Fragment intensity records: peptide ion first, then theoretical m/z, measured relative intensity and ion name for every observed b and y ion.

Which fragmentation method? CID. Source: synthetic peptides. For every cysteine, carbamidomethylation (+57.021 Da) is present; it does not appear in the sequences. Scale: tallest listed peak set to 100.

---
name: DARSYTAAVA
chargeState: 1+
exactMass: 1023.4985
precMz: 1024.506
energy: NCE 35
productMz: [593.268, 694.315, 765.353, 836.390, 838.442, 909.479, 935.458]
i: [1, 2, 2, 5, 5, 100, 12]
annotation: ["b5", "b6", "b7", "b8", "y8", "y9", "b9"]

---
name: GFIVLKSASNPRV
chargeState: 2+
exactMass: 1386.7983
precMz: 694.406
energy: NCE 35
productMz: [205.097, 274.187, 318.181, 329.718, 371.240, 408.753, 417.250, 429.743, 485.283, 486.285, 509.290, 530.334, 535.819, 572.315, 592.362, 635.867, 643.352, 658.429, 665.896, 730.384, 745.461, 816.498, 858.479, 903.530, 971.563, 1017.573, 1070.632, 1114.625, 1183.716]
i: [2, 3, 23, 1, 12, 2, 24, 5, 15, 7, 3, 17, 15, 20, 21, 57, 23, 11, 24, 100, 10, 7, 55, 5, 32, 6, 8, 3, 2]
annotation: ["b2", "y2", "b3", "b6++", "y3", "b8++", "b4", "y8++", "y4", "y9++", "b10++", "b5", "y10++", "y5", "y11++", "b12++", "y6", "b6", "y12++", "y7", "b7", "b8", "y8", "b9", "y9", "b10", "y10", "b11", "y11"]

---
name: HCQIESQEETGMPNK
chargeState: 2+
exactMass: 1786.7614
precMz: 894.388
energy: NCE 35
productMz: [261.156, 298.097, 358.208, 426.155, 489.249, 539.240, 546.270, 560.751, 625.272, 647.318, 650.267, 668.282, 681.814, 715.787, 755.314, 776.361, 821.335, 825.859, 883.373, 905.403, 1012.415, 1033.462, 1120.494, 1141.458, 1242.505, 1249.536, 1299.527, 1362.621, 1430.568, 1490.679, 1527.620, 1641.663, 1650.710]
i: [2, 20, 60, 7, 11, 23, 16, 2, 4, 29, 2, 30, 3, 2, 7, 15, 4, 27, 8, 10, 11, 7, 55, 23, 12, 50, 12, 35, 100, 39, 2, 2, 10]
annotation: ["y2", "b2", "y3", "b3", "y4", "b4", "y5", "y10++", "y11++", "y6", "b11++", "b5", "y12++", "b12++", "b6", "y7", "b14++", "y14++", "b7", "y8", "b8", "y9", "y10", "b9", "b10", "y11", "b11", "y12", "b12", "y13", "b13", "b14", "y14"]

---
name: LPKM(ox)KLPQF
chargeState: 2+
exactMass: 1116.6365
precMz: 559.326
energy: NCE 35
productMz: [166.086, 243.641, 294.145, 391.198, 412.757, 454.257, 476.786, 486.274, 502.784, 504.282, 614.369, 632.377, 727.453, 779.412, 824.506, 952.565, 1004.560]
i: [10, 3, 16, 77, 10, 13, 100, 74, 10, 16, 13, 13, 48, 6, 35, 16, 3]
annotation: ["y1", "b4++", "y2", "y3", "b7++", "y7++", "b8++", "b4", "y8++", "y4", "b5", "y5", "b6", "y6", "b7", "b8", "y8"]

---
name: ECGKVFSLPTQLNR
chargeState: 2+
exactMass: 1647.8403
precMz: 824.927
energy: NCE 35
productMz: [402.246, 475.197, 530.305, 538.298, 560.279, 574.265, 631.352, 651.880, 680.391, 721.334, 728.405, 737.872, 760.406, 808.366, 841.489, 921.450, 928.521, 1075.589, 1174.658, 1359.774]
i: [5, 5, 10, 10, 3, 13, 3, 5, 8, 10, 100, 5, 26, 15, 18, 23, 46, 85, 38, 5]
annotation: ["y3", "b4", "y4", "y9++", "b10++", "b5", "y5", "y11++", "y12++", "b6", "y6", "b13++", "y13++", "b7", "y7", "b8", "y8", "y9", "y10", "y12"]

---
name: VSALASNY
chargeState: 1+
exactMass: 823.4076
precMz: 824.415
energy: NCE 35
productMz: [258.145, 296.124, 371.229, 383.156, 442.266, 454.193, 529.298, 567.277, 638.314, 643.341, 725.346]
i: [2, 7, 8, 9, 53, 33, 21, 30, 30, 100, 4]
annotation: ["b3", "y2", "b4", "y3", "b5", "y4", "b6", "y5", "y6", "b7", "y7"]